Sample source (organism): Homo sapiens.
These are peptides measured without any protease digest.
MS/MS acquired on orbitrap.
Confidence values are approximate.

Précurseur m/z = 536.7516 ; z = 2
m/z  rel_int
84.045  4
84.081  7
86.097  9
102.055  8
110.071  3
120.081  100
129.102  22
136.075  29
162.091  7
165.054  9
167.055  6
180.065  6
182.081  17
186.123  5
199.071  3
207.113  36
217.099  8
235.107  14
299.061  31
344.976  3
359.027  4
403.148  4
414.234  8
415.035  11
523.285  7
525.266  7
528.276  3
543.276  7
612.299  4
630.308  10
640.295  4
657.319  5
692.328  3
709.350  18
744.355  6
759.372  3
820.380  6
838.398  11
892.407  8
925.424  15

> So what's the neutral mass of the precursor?
1071.489 Da, which is the difference m/z − 1.00728 multiplied by 2.

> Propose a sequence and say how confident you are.
FSEGEKVNY
Certainty: very strong

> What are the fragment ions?
* 84.045 = imm. E-H2O
* 84.081 = imm. K-NH3
* 102.055 = imm. E
* 120.081 = imm. F
* 136.075 = imm. Y
* 182.081 = y1
* 207.113 = a2
* 217.099 = b2-H2O
* 235.107 = b2
* 403.148 = internal SEGE
* 414.234 = internal GEKV
* 523.285 = y4
* 692.328 = y6-NH3
* 709.350 = y6
* 759.372 = b7-H2O
* 820.380 = y7-H2O
* 838.398 = y7
* 925.424 = y8

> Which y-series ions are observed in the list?
y1, y4, y6, y7 and y8.

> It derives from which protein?
Ubiquitin carboxyl-terminal hydrolase 32 (USP32, Q8NFA0), residues 135 to 143.

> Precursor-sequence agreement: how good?
The computed m/z is 536.7509; the error is therefore +1.3 ppm.

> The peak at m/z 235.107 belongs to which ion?
Peak at m/z 235.107, assigned b2: the first 2 residues (FS), charge 1+.